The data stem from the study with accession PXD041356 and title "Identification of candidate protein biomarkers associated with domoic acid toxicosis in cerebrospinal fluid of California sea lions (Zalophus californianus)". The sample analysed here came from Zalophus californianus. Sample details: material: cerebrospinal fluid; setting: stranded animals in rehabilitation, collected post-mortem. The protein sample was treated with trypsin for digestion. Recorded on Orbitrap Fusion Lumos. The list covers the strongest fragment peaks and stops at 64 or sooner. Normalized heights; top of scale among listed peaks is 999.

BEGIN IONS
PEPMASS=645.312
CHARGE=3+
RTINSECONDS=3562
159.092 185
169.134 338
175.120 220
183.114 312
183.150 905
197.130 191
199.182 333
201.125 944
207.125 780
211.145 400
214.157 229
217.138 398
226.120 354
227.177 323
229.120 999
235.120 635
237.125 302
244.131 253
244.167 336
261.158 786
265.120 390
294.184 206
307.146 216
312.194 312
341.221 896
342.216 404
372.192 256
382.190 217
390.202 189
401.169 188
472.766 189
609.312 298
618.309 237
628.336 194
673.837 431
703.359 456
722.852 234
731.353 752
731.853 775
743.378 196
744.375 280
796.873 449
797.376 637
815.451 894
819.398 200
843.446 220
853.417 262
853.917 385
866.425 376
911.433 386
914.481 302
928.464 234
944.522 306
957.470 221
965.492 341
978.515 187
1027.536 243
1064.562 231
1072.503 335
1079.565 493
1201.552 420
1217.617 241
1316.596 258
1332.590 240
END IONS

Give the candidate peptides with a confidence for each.
LDLMDEGTDARDVLENK (0.99)

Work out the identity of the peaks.
b2 229.120, a2 201.125, y2 261.158, y13++ isotope 731.853, y13++ 731.353, y14++ isotope 797.376, y14++ 796.873, y12++ 673.837, y15++ isotope 853.917, y8 944.522, y11++ 609.312, y15++ 853.417, y3-H2O 372.192, y2-NH3 244.131, y11 1217.617, b12 1332.590, y8++ 472.766, y3 390.202

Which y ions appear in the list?
y2, y3, y8, y11, y12, y13, y14 and y15.

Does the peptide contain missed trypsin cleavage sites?
1: after R11.